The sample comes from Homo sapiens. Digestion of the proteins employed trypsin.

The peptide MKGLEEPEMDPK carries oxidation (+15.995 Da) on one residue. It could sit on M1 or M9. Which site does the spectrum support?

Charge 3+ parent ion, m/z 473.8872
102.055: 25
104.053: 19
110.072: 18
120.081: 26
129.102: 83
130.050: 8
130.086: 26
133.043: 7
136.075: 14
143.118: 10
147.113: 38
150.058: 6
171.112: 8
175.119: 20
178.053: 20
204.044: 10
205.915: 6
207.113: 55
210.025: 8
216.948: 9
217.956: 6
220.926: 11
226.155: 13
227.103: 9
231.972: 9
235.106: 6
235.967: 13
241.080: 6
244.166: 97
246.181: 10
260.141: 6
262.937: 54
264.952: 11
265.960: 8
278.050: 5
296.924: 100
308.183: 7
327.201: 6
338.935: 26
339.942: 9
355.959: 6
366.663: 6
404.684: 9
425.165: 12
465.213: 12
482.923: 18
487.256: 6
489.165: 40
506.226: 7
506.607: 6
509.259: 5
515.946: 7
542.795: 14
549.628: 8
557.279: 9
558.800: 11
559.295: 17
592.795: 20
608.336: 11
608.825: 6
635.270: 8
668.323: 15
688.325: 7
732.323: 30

MKGLEEPEM[Oxidation]DPK, with M9 as the site. b5 at 559.295, y5 at 635.270 and y6 at 732.323 will fit M9 but will not fit M1.

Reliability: 99%
Labelled peaks:
244.17,y2
129.10,y1-H2O
207.11,b4-NH3²⁺
489.17,internal PEM[Oxidation]D
147.11,y1
732.32,y6
130.09,y1-NH3
102.06,immonium E
104.05,immonium M
559.30,b5
668.32,y6-CH4SO
226.16,y2-H2O
635.27,y5
506.23,y4
688.33,b6
260.14,b2
366.66,y6²⁺